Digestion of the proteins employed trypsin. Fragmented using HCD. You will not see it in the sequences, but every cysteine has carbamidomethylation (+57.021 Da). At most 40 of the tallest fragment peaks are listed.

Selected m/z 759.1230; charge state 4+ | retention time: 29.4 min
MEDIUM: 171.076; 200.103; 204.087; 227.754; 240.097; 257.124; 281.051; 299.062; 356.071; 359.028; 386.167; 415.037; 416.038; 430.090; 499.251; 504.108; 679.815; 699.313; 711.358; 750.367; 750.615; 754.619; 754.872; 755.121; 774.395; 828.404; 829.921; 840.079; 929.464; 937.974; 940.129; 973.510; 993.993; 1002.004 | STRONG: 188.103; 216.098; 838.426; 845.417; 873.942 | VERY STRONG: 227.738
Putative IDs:
1. NTSTINNGTQQQAQSMAATIKPGDDWKK, 0.90
PTMs: none
Calculated mass: 3032.4622 Da
Matched intensity: 49%
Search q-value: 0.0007
Measured neutral mass: 3032.463 Da
Peak labels: 188.10 = a2+, 200.10 = internal-QA, 216.10 = b2+, 257.12 = internal-QQ, 386.17 = b4-H2O+, 499.25 = b5-H2O+, 699.31 = internal-PGDDWK, 754.62 = prec-H2O++++, 754.87 = prec-NH3++++, 755.12 = prec-NH3++++ isotope, 774.40 = y14++, 829.92 = y15-NH3++, 838.43 = y15++, 845.42 = y7+, 873.94 = y16++, 929.46 = y17-NH3++, 937.97 = y17++, 940.13 = y26+++, 973.51 = y8+, 1002.00 = y18++